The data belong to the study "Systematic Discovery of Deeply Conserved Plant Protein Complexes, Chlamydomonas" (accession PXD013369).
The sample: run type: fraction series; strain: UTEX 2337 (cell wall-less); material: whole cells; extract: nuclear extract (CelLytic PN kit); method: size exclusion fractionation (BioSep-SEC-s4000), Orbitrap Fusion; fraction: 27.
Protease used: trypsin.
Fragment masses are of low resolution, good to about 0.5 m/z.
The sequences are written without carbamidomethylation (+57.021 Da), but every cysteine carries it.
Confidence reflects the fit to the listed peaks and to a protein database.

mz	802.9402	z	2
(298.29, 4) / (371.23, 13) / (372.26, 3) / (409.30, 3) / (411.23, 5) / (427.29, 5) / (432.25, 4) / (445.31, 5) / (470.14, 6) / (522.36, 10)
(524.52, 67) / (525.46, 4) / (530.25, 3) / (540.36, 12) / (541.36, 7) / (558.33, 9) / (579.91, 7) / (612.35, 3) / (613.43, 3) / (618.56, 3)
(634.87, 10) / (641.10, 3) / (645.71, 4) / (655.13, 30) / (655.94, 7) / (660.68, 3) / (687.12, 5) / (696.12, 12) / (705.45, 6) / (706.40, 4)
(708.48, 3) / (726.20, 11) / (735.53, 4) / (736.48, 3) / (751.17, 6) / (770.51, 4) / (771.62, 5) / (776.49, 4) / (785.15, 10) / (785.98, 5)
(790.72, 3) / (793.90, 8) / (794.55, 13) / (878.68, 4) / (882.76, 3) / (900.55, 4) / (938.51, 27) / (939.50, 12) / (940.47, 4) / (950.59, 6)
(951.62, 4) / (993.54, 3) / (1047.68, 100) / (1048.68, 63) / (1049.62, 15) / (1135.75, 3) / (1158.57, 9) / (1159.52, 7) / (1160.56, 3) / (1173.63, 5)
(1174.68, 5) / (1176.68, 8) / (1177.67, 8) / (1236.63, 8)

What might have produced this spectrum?
* LTTLEPPQLAASHAR, very high, 99%

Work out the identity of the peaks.
b3-H2O = 298.29 | b4-H2O = 411.23 | y8²⁺ = 427.29 | y10²⁺ = 524.52 | b5-H2O = 540.36 | b5 = 558.33 | y6 = 612.35 | y13²⁺ = 696.12 | y7-NH3 = 708.48 | parent-H2O²⁺ = 793.90 | y9 = 950.59 | y9 M+1 = 951.62 | b9 = 993.54 | y10 = 1047.68 | y10 M+1 = 1048.68 | b11 = 1135.75 | y11-H2O = 1158.57 | y11-H2O M+1 = 1159.52 | y11 = 1176.68 | y11 M+1 = 1177.67

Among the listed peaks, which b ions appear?
b5, b9 and b11.

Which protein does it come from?
TRUD domain-containing protein (CHLRE_01g007651v5, A0A2K3E560), residues 25 to 39.